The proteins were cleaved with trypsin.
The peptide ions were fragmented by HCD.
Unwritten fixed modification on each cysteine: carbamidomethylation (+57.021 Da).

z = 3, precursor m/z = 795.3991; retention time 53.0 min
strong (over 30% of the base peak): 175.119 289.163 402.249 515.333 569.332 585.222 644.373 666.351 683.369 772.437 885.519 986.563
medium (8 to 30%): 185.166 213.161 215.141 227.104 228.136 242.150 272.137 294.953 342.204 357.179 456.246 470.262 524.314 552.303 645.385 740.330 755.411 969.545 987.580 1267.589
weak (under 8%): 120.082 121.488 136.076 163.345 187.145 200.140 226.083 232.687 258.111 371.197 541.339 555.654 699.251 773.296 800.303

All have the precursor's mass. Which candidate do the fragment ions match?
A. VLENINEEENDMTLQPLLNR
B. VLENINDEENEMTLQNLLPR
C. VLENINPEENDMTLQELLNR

C fits best. Compare the matched b and y ions: 9 for A, 6 for B and 14 for C.

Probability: 99%
What each peak is: {"772.437": "y6", "644.373": "y5", "289.163": "y2", "402.249": "y3", "515.333": "y4", "986.563": "y8", "885.519": "y7", "683.369": "b6", "569.332": "b5", "175.119": "y1", "666.351": "b6-NH3", "213.161": "b2", "185.166": "a2", "755.411": "y6-NH3", "456.246": "b4", "357.179": "int(LEN)", "1267.589": "b11", "272.137": "y2-NH3", "552.303": "b5-NH3", "215.141": "int(TL)", "342.204": "b3", "470.262": "int(LENI)", "227.104": "int(PE)", "242.150": "int(LQ)", "969.545": "y8-NH3", "228.136": "int(NI)", "371.197": "int(LQE)", "200.140": "int(NI-CO)", "541.339": "a5", "187.145": "int(TL-CO)", "258.111": "int(QE)"}